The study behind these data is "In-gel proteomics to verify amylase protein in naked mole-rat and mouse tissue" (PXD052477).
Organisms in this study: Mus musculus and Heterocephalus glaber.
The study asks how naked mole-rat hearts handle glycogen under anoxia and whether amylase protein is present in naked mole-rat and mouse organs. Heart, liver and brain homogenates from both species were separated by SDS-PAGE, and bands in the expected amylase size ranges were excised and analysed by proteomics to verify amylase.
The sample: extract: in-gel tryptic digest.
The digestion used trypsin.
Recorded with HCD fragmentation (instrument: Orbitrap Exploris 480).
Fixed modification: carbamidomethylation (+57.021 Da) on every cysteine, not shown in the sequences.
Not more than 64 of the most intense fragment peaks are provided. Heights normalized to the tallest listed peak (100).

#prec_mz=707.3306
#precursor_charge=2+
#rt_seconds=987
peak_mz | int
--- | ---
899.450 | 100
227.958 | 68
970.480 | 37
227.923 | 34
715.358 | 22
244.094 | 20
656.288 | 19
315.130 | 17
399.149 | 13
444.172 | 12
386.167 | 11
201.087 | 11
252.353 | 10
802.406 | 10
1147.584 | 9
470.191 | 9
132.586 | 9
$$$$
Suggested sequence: AEDGAAPSPSGETPK
Match probability: 0.90
Matched intensity: 56%; Bonds covered: 5 of 14; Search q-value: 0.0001; Protein match: Myristoylated alanine-rich C-kinase substrate (Marcks, A0AAX6S607); Species: Heterocephalus glaber; Neutral mass: 1412.647 Da; Residues whose order the peaks leave open: A1-E2, D3-A5, P9-K15
Identified fragments:
- 201.087: b2
- 244.094: internal DGA
- 315.130: internal DGAA
- 444.172: b5
- 715.358: y7
- 802.406: y8
- 899.450: y9
- 970.480: y10